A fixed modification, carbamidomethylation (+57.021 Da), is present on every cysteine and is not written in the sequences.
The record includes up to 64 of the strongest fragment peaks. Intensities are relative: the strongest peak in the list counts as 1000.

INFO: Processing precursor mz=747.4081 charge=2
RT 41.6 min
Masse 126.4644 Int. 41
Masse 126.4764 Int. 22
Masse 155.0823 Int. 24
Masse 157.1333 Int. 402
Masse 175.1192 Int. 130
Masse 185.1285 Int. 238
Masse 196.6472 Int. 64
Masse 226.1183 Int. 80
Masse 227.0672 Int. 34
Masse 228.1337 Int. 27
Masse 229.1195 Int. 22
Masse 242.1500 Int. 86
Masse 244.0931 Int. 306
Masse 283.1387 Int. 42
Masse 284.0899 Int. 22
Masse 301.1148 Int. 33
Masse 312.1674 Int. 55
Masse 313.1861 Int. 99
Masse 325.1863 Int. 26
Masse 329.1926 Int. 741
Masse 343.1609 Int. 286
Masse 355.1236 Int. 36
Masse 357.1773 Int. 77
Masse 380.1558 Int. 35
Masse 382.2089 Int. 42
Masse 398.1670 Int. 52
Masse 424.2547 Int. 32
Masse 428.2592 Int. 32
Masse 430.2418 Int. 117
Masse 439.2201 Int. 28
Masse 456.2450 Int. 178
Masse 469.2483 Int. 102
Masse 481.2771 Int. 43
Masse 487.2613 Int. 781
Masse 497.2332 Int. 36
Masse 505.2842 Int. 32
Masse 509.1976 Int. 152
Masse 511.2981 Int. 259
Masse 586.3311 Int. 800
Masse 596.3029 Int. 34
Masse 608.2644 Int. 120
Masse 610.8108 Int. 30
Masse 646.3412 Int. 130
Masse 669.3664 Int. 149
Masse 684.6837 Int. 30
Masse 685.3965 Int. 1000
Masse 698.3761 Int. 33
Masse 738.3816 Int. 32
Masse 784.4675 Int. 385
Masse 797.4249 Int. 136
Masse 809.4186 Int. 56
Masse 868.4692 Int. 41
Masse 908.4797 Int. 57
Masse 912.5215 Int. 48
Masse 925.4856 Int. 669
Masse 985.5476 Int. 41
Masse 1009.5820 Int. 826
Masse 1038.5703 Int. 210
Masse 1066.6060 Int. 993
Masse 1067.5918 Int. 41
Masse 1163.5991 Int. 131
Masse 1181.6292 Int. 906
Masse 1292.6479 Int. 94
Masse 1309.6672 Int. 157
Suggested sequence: ALQDGPQVVVGTPGR (99%)
Mods: none | Error: +1.2 ppm | Share of listed intensity explained: 76% | Bond coverage: 12 of 14 | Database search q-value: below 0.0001 | Neutral mass: 1492.802 Da
Fragment assignments: 155.0823 (int(GP)), 157.1333 (a2), 175.1192 (y1), 185.1285 (b2), 226.1183 (int(PQ)), 228.1337 (int(QV)), 242.1500 (int(LQ)), 244.0931 (int(QD)), 283.1387 (int(GPQ)), 301.1148 (int(QDG)), 312.1674 (y3-NH3), 313.1861 (b3), 325.1863 (int(PQV)), 329.1926 (y3), 357.1773 (int(LQD)), 382.2089 (int(GPQV)), 398.1670 (int(QDGP)), 424.2547 (int(PQVV)), 430.2418 (y4), 469.2483 (y5-H2O), 487.2613 (y5), 505.2842 (y10^2), 586.3311 (y6), 646.3412 (y13-H2O^2), 685.3965 (y7), 784.4675 (y8), 809.4186 (b8), 908.4797 (b9), 912.5215 (y9), 1009.5820 (y10), 1066.6060 (y11), 1163.5991 (y12-H2O), 1181.6292 (y12), 1292.6479 (y13-NH3), 1309.6672 (y13)
Probable co-eluting peptide: IDNLIGAQGTPPAAR, charge 2, m/z 747.41; its peaks: 229.1195 (b2), 343.1609 (b3), 456.2450 (b4), 511.2981 (y5), 669.3664 (y7), 797.4249 (y8), 868.4692 (y9), 925.4856 (y10), 1038.5703 (y11)

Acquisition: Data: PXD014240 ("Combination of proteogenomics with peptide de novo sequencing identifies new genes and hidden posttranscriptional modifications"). The sample under study is from Sordaria macrospora. Recorded for this sample: strain: R19027 (wild type); genotype: wild type; genome: PRJNA391581; material: mycelium; time: 7 days; medium: BMM liquid medium; method: trypsin digestion, pH 8. Cleaved with trypsin.